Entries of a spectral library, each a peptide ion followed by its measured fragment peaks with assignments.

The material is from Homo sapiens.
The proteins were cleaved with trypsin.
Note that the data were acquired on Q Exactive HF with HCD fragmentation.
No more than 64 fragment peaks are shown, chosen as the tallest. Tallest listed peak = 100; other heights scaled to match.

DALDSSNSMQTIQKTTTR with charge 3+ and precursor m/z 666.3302
120.081; 16.1
127.087; 9.7
129.102; 40.7
136.076; 9.7
141.066; 12.6
147.112; 10.9
155.081; 10.1
157.134; 14.7
159.076; 100.0 [a2]
162.075; 8.2
169.097; 10.3
173.092; 73.0
175.072; 9.1 [internal SS]
175.119; 16.7 [y1]
176.092; 7.4
187.071; 96.0 [b2]
187.108; 8.1
201.123; 13.6 [internal LD-28]
202.082; 8.2 [internal SN]
203.066; 8.5 [internal DS]
206.118; 80.2
206.130; 48.1
229.118; 18.1 [internal LD]
231.098; 10.8
240.134; 11.1
255.134; 9.0
260.196; 7.8
263.147; 11.9
268.165; 8.7
289.114; 9.7 [internal SSN]
295.093; 11.7
300.155; 23.1 [b3]
303.048; 36.0
313.103; 7.2
377.213; 13.5 [y3]
406.994; 7.5
407.025; 9.5
415.181; 8.7 [b4]
430.206; 10.5
473.164; 7.2
478.260; 23.3 [y4]
555.221; 15.2
595.257; 18.7
606.357; 26.5 [y5]
623.252; 22.0
631.323; 7.5
648.345; 14.8
704.865; 9.3 [y12^2]
734.414; 38.2 [y6]
791.894; 18.0 [y14^2]
830.306; 7.6
834.416; 20.7
840.901; 10.0 [y15-17^2]
847.498; 23.4 [y7]
849.407; 22.7 [y15^2]
948.548; 47.2 [y8]
1047.482; 12.4
1059.582; 19.8 [y9-17]
1076.601; 32.5 [y9]
1207.650; 13.5 [y10]
1295.664; 8.5
1297.953; 7.2
1871.443; 9.1
2053.996; 8.7
How sure: 99%

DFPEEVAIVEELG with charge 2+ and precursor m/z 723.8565
120.081; 18.5 [Imm-F]
175.087; 8.8
185.129; 9.3
185.165; 7.3
189.124; 76.7 [y2]
197.129; 26.7
199.108; 8.2
201.123; 22.1
213.160; 7.0
215.140; 15.7
225.124; 32.1
227.103; 48.7
229.119; 85.8
231.098; 19.6
235.108; 100.0 [a2]
241.082; 31.0
243.134; 9.9
259.093; 69.3
263.103; 20.8 [b2]
284.197; 10.4 [internal VAI]
300.155; 23.1 [y3-18]
303.043; 14.7
318.166; 9.7 [y3]
326.171; 8.3
354.166; 9.9 [internal EEL-18]
356.145; 98.4 [internal PEE]
358.161; 56.1 [internal EEV]
360.155; 6.7 [b3]
372.176; 10.7 [internal EEL]
373.172; 8.4
413.240; 13.3 [internal EVAI]
427.219; 12.2
429.197; 9.5 [y4-18]
455.214; 59.0 [internal PEEV]
471.245; 18.7 [internal IVEE]
489.197; 7.0 [b4]
498.255; 11.4
503.213; 8.3 [internal FPEE]
508.241; 8.0
526.251; 59.8 [internal PEEVA]
542.283; 9.1
546.282; 7.1 [y5]
570.242; 7.8
595.272; 11.9
602.283; 6.6
611.340; 8.0
618.241; 18.2 [b5]
623.266; 6.9
639.335; 67.1 [internal PEEVAI]
641.278; 6.8
673.320; 6.5
709.155; 6.8
717.310; 22.8 [b6]
738.403; 29.5
754.365; 11.8
768.376; 6.3
770.333; 9.1 [b7-18]
788.346; 47.7 [b7]
867.447; 24.0
883.416; 7.9 [b8-18]
897.418; 6.7
901.431; 34.1 [b8]
996.488; 10.3
1000.497; 12.3 [b9]
How sure: 99%

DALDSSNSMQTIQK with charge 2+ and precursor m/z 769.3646
120.045; 14.2
129.103; 61.3 [y1-18]
136.811; 15.0
147.113; 22.4 [y1]
147.464; 14.3
159.077; 47.4 [a2]
161.836; 13.3
187.071; 100.0 [b2]
242.933; 13.8
253.024; 15.2
257.162; 22.1 [y2-18]
258.145; 21.4 [y2-17]
263.146; 54.2
269.583; 15.9
275.171; 26.4 [y2]
287.170; 14.2
295.094; 71.3
300.155; 17.0 [b3]
303.038; 65.7
303.060; 49.9
394.391; 15.6
407.093; 17.7
415.182; 23.2 [b4]
467.778; 17.3
489.304; 32.8 [y4]
502.604; 17.4
617.361; 17.9 [y5]
694.528; 14.8
710.328; 38.7
710.393; 26.7
715.042; 17.0
748.404; 22.0 [y6]
946.173; 17.4
949.472; 23.8 [y8]
1036.505; 39.3 [y9]
1123.537; 32.4 [y10]
1129.497; 17.9
1238.579; 33.1 [y11]
How sure: 99%